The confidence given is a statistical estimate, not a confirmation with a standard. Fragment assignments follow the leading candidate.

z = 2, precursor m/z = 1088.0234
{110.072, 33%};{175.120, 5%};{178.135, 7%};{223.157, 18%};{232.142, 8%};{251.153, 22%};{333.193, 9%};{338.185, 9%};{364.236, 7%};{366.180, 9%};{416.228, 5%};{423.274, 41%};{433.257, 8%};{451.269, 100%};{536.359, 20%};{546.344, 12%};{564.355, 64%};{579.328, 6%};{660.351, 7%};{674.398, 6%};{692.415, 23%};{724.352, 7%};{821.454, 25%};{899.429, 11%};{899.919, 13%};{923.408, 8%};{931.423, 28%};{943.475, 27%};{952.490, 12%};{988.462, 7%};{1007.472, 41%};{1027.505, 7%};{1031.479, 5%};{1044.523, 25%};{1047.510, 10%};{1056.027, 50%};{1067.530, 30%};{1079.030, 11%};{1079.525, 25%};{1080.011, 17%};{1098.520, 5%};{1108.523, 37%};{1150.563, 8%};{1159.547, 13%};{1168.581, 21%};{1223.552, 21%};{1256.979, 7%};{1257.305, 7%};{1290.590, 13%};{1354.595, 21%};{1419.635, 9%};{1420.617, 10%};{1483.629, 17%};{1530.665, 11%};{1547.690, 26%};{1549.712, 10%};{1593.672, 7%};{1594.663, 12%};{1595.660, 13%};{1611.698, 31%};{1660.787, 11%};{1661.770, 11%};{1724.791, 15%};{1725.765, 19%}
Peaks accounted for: 175.120 = y1+ | 232.142 = y2+ | 333.193 = y3+ | 724.352 = y6+ | 1007.472 = y9+ | 1108.523 = y10+ | 1223.552 = y11+ | 1354.595 = y12+ | 1483.629 = y13+ | 1611.698 = y14+ | 1724.791 = y15+ | 931.423 = y16++ | 1031.479 = y18++ | 451.269 = b4+ | 564.355 = b5+ | 692.415 = b6+ | 821.454 = b7+ | 952.490 = b8+ | 1067.530 = b9+ | 1168.581 = b10+ | 416.228 = y4-CH4SO+ | 660.351 = y6-CH4SO+ | 943.475 = y9-CH4SO+ | 1044.523 = y10-CH4SO+ | 1159.547 = y11-CH4SO+ | 1290.590 = y12-CH4SO+ | 1419.635 = y13-CH4SO+ | 1547.690 = y14-CH4SO+ | 1593.672 = y14-H2O+ | 1594.663 = y14-NH3+ | 1660.787 = y15-CH4SO+ | 899.429 = y16-CH4SO++ | 433.257 = b4-H2O+ | 546.344 = b5-H2O+ | 674.398 = b6-H2O+ | 1150.563 = b10-H2O+ | 423.274 = a4+ | 536.359 = a5+ | 1056.027 = precursor-CH4SO++ | 1079.030 = precursor-H2O++ | 1079.525 = precursor-NH3++ | 223.157 = internal-IH-CO | 251.153 = internal-IH | 338.185 = internal-SIH | 364.236 = internal-IHI | 110.072 = Imm-H | 1595.660 = y14-NH3+ isotope
Shortlist: {"ISIHIQEMDTPGEMLM[+15.9949]TGR": "50%", "ISIHIQEMDTPGEM[+15.9949]LMTGR": "45%"}
Positional isomers that this scan does not fully resolve.
Source protein: Myosin light chain kinase 3 (MYLK3, Q32MK0)
Location: 335-353
Organism: Homo sapiens
Measured neutral mass: 2174.032 Da

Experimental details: The analysed material came from Homo sapiens. The digesting enzyme was trypsin. Precursor fragmentation: HCD.